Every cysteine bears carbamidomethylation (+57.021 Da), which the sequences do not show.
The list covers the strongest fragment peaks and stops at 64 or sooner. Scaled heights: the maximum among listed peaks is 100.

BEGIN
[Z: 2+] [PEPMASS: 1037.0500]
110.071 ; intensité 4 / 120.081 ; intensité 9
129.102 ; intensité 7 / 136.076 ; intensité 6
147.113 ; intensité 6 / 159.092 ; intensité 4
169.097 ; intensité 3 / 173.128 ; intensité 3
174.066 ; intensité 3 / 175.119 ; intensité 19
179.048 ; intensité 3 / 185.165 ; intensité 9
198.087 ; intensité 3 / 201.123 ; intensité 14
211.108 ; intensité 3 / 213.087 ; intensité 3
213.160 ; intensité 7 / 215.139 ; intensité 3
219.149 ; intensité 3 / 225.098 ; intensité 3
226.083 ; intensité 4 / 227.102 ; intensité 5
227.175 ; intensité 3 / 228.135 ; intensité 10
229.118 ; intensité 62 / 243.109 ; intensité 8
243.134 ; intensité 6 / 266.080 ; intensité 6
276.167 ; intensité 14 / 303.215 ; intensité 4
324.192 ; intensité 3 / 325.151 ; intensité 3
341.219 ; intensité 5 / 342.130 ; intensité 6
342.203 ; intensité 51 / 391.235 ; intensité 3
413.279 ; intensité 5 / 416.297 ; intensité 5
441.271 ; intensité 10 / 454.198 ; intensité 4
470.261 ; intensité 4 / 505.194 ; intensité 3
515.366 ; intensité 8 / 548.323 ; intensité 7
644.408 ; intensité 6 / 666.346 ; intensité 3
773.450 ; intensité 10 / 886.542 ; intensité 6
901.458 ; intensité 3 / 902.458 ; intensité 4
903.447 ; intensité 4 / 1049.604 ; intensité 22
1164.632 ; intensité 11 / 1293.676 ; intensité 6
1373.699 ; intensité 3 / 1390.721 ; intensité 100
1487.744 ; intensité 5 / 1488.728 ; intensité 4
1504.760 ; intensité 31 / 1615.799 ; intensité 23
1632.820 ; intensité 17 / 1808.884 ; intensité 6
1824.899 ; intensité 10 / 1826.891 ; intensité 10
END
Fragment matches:
175.119  y1 +R
303.215  y2 +K
416.297  y3 +I
515.366  y4 +V
644.408  y5 +E
773.450  y6 +E
886.542  y7 +I
1049.604  y8 +Y
1164.632  y9 +D
1293.676  y10 +E
1390.721  y11 +P
1504.760  y12 +N
1632.820  y13 +Q
229.118  b2 +VE
342.203  b3 +L
441.271  b4 +V
1373.699  y11-NH3
1487.744  y12-NH3
1615.799  y13-NH3
211.108  b2-H2O
324.192  b3-H2O
666.346  b6-NH3
201.123  a2
413.279  a4
185.165  internal LV-CO
213.160  internal LV
215.139  internal EL-CO
227.102  internal PE
228.135  internal VQ
243.109  internal QN
243.134  internal EL
341.219  internal LVQ
342.130  internal PED
470.261  internal ELVQ
505.194  internal PEDY
136.076  immonium Y
Peptide call: VELVQNPEDYIEEVIKR
Reliability: 99%
Other candidates: none close
Mods: none; Calculated monoisotopic mass: 2072.0790 Da; Backbone bonds with an ion: 15 of 16; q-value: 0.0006

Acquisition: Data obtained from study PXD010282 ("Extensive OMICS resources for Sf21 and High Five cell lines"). Organisms in this study: Spodoptera frugiperda and Trichoplusia ni. Experimental condition: strain: Sf21; material: cells; extract: tryptic peptides, high pH reversed-phase prefractionated; method: MaxQuant Andromeda peak list, HCD FTMS. The proteins had been digested by trypsin. Peaks come from MaxQuant's processed lists, in which most multiply charged fragments are given as 1+.